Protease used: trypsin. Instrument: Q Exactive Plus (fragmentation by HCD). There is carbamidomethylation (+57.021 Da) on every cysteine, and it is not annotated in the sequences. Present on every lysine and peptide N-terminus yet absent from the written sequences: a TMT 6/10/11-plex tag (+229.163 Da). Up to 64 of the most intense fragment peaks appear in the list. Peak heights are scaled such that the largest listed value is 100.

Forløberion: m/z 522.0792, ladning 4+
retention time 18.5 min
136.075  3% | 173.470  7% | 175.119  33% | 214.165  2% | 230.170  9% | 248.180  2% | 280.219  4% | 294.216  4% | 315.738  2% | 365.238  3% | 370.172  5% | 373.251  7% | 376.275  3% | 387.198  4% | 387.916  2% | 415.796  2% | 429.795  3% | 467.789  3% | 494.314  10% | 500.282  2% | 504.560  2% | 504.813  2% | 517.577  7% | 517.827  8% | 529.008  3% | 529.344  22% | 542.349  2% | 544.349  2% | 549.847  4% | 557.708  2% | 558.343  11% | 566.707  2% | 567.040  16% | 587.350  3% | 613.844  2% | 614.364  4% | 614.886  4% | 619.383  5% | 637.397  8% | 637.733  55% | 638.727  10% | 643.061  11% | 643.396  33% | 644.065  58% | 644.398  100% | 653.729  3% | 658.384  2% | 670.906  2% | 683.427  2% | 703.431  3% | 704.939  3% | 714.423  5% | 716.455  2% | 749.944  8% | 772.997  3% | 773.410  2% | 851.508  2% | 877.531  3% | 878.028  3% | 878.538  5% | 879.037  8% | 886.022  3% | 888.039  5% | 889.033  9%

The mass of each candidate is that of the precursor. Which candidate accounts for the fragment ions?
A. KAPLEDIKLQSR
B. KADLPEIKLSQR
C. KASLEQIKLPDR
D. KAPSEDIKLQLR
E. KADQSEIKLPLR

Best fit: C
The b and y ion matches total 5 for A, 5 for B, 17 for C, 6 for D and 5 for E.

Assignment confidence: firm
Peak assignments:
- b11+++, 637.733
- y1, 175.119
- b8+++, 529.344
- b9+++, 567.040
- b6++, 558.343
- b5++, 494.314
- cleaved tag, 230.170
- y11++, 749.944
- parent-NH3++++, 517.827
- parent-H2O++++, 517.577
- b3++, 373.251
- y3-NH3, 370.172
- y10++, 714.423
- y8++, 614.364
- b1++, 294.216
- y7++, 549.847
- b7++, 614.886
- y3, 387.198
- b4++, 429.795
- y9++, 670.906
- y4, 500.282
- int KLPD, 683.427